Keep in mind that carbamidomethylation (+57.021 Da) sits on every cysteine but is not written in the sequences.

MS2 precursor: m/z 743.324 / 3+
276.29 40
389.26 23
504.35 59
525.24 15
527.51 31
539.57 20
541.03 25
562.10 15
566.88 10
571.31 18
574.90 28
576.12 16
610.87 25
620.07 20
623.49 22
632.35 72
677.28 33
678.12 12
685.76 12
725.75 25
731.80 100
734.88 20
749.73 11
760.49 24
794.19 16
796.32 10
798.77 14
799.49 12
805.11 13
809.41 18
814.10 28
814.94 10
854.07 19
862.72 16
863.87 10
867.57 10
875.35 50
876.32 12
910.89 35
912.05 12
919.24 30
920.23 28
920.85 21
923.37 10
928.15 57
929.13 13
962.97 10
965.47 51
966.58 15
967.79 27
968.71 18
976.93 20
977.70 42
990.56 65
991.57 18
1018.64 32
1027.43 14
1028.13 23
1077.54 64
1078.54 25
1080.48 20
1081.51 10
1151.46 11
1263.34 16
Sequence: WRS[+79.9663]IDAGVDASDDQQDITR - 99%
Mods: phosphorylation on S3 | Molecular formula: C88H139N28O38P | Monoisotopic mass: 2226.9543 Da | Share of listed intensity explained: 61% | Bonds covered: 12 of 18 | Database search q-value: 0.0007 | Residues the ladder does not order: W1-A6, G7-V8
Interpreted peaks: 276.29: y2 | 389.26: y3 | 504.35: y4 | 527.51: b10-H3PO4^2 | 539.57: y9^2 | 541.03: b9^2 | 574.90: y10^2 | 610.87: b11-H2O^2 | 620.07: b11^2 | 632.35: y5 | 677.28: b12^2 | 685.76: b13-H3PO4^2 | 734.88: b13^2 | 760.49: y6 | 798.77: b14^2 | 809.41: b6 | 814.10: b15-H3PO4^2 | 854.07: b15-H2O^2 | 867.57: b8-H3PO4 | 875.35: y7 | 876.32: y7+i | 928.15: b17-H3PO4^2 | 965.47: b8 | 966.58: b8+i | 976.93: b17^2 | 990.56: y8 | 991.57: y8+i | 1018.64: b18-H2O^2 | 1027.43: b18^2 | 1077.54: y9 | 1078.54: y9+i | 1080.48: b9 | 1081.51: b9+i | 1151.46: b10

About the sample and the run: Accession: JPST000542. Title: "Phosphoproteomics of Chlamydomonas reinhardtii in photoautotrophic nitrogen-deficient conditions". Phosphopeptide-enriched digests of Chlamydomonas cells analysed by LC-MS/MS on an LTQ Orbitrap. The protein sample was treated with trypsin for digestion. Tandem mass spectra were obtained on LTQ Orbitrap. Fragments were measured at unit resolution, so match them within 0.5 m/z.